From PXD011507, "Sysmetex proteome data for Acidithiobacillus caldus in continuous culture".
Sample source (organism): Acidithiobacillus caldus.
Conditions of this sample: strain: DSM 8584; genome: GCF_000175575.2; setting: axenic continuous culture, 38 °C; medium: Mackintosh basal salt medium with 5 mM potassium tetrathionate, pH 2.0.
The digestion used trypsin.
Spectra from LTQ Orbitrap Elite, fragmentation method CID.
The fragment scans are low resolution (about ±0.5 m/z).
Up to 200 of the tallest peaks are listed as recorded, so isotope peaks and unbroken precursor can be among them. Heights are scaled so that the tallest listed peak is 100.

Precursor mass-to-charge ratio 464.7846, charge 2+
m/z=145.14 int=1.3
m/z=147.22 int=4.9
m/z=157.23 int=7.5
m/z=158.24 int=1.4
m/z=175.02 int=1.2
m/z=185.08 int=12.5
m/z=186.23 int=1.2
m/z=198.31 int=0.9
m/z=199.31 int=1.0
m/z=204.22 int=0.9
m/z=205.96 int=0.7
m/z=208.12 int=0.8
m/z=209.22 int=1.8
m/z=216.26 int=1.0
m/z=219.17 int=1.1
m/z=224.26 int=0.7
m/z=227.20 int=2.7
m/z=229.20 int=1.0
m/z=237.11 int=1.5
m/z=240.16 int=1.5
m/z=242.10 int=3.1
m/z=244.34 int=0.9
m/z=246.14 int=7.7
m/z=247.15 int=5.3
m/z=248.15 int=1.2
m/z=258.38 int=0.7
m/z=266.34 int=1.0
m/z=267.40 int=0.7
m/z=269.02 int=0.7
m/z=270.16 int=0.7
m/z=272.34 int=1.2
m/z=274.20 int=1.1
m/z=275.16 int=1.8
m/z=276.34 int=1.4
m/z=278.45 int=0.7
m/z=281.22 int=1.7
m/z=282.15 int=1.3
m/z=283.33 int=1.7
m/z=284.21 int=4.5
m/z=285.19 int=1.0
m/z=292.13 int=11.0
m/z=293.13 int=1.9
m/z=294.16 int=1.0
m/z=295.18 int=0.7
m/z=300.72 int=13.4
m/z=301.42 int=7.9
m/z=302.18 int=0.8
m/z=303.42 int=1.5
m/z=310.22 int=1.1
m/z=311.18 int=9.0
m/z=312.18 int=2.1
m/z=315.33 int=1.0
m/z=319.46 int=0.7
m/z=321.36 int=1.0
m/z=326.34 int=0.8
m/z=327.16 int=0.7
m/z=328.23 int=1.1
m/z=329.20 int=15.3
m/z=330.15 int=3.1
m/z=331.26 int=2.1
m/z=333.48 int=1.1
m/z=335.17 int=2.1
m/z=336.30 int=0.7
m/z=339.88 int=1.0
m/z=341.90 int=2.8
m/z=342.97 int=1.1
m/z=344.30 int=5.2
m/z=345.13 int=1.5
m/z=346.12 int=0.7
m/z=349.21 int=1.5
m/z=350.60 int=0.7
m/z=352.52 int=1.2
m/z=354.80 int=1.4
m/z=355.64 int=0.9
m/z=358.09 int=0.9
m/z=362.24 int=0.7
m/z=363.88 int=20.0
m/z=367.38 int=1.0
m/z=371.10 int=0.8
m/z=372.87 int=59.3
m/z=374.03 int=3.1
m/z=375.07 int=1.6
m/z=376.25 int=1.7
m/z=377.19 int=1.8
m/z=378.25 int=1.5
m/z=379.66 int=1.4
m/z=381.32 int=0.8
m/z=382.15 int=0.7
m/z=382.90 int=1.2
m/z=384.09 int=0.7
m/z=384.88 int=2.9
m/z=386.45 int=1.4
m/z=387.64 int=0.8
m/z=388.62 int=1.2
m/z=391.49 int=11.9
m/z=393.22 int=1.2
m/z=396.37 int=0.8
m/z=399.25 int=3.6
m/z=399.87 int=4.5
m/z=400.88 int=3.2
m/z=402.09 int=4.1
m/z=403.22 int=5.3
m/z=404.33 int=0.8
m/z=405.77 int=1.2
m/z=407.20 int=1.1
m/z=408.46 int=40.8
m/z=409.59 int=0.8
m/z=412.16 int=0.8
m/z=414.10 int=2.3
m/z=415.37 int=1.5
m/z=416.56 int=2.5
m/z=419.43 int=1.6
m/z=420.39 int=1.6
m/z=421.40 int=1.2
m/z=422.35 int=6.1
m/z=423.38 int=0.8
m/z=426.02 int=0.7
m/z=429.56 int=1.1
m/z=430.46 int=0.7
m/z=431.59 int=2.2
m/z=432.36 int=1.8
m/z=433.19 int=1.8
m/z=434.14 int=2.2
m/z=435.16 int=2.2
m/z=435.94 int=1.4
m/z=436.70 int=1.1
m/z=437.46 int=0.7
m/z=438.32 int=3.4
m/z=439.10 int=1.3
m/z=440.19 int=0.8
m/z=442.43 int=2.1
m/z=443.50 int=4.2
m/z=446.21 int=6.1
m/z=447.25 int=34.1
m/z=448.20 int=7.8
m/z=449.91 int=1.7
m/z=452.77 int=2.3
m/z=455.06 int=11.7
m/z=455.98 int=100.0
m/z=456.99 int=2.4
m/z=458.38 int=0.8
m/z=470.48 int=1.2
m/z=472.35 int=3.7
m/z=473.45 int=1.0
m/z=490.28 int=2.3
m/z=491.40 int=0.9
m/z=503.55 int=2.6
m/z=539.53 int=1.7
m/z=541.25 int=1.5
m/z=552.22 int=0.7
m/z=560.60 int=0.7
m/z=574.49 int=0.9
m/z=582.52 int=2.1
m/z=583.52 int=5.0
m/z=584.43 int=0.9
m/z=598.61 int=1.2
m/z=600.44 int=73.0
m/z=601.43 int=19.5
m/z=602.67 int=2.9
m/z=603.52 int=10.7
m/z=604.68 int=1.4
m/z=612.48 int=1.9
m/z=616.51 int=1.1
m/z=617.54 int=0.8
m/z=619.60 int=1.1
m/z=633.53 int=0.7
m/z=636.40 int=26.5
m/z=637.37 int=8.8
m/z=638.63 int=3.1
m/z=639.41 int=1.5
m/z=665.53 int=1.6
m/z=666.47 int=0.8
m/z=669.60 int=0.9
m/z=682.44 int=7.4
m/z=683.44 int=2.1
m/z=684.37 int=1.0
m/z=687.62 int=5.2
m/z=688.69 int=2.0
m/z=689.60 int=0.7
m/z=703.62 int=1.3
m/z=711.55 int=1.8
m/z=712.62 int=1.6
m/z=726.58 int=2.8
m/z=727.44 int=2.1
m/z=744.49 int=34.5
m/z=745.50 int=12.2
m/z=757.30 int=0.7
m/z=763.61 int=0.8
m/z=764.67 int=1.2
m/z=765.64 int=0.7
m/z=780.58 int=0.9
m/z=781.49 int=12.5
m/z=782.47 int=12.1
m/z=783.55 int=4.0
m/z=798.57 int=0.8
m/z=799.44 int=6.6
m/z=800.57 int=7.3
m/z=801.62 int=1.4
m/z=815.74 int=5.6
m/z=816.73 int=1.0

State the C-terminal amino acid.
Lysine, K.

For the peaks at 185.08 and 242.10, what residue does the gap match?
Between the peaks lies a gap of 57.02, matching glycine (G), for which the residue mass is 57.02.

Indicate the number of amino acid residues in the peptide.
Residue count: 9.

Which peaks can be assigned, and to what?
y1 147.22, y5 600.44, y5(2+) 300.72, y7 744.49, y7(2+) 372.87, y8(2+) 408.46, b2 185.08, b3 242.10, b4 329.20, b8 782.47, y7-H2O(2+) 363.88, b4-H2O 311.18, a2 157.23, p-H2O(2+) 455.98, y5 13C 601.43, y7 13C 745.50, b8 13C 783.55

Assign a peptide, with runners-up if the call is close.
1. LAGSPSLRK - high, 99%

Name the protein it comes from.
Uncharacterized protein (BAE27_02405, A0A1E7YYU1), residues 45 to 53.

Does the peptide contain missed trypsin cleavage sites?
n = 1; after R8.

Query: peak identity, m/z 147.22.
The peak at m/z 147.22 is assigned to y1, which represents the last residue (K), charge 1+.